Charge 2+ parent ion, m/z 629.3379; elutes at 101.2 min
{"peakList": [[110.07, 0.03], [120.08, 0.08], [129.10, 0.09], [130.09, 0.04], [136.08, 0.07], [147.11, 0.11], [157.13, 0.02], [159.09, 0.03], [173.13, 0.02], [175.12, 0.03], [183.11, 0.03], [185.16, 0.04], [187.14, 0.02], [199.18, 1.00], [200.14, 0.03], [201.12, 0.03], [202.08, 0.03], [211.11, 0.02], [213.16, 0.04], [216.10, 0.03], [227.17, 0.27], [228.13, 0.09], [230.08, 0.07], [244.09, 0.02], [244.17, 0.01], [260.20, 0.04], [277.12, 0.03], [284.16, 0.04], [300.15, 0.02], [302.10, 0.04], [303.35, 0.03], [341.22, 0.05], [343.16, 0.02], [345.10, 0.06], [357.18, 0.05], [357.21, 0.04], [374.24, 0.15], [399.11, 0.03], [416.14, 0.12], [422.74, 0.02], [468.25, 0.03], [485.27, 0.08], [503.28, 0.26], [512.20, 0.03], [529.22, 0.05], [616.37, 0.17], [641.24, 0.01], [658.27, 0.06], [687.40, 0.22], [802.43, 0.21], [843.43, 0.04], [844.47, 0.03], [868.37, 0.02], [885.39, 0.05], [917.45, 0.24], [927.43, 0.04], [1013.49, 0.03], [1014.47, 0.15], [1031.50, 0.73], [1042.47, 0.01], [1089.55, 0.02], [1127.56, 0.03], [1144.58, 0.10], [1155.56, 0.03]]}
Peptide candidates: {"LLNDDAIENLK": 0.99}
Modifications: none; Error: +0.0 ppm; Intensity explained: 81%; Bond coverage: 10 of 10; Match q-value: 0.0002; Precursor neutral mass: 1256.661 Da
Fragment assignments: 147.11 is y1+ | 260.20 is y2+ | 374.24 is y3+ | 503.28 is y4+ | 616.37 is y5+ | 687.40 is y6+ | 802.43 is y7+ | 917.45 is y8+ | 1031.50 is y9+ | 1144.58 is y10+ | 227.17 is b2+ | 341.22 is b3+ | 129.10 is y1-H2O+ | 130.09 is y1-NH3+ | 357.21 is y3-NH3+ | 485.27 is y4-H2O+ | 1013.49 is y9-H2O+ | 1014.47 is y9-NH3+ | 1127.56 is y10-NH3+ | 199.18 is a2+ | 200.14 is internal-LN-CO | 202.08 is internal-ND-CO | 216.10 is internal-EN-CO | 228.13 is internal-LN | 230.08 is internal-ND | 244.09 is internal-EN | 300.15 is internal-DAI | 302.10 is internal-DDA | 343.16 is internal-LND | 345.10 is internal-NDD | 357.18 is internal-IEN | 416.14 is internal-NDDA

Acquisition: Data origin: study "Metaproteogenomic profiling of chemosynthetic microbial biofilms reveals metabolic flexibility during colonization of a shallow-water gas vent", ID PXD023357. Proteins were proteolysed with trypsin.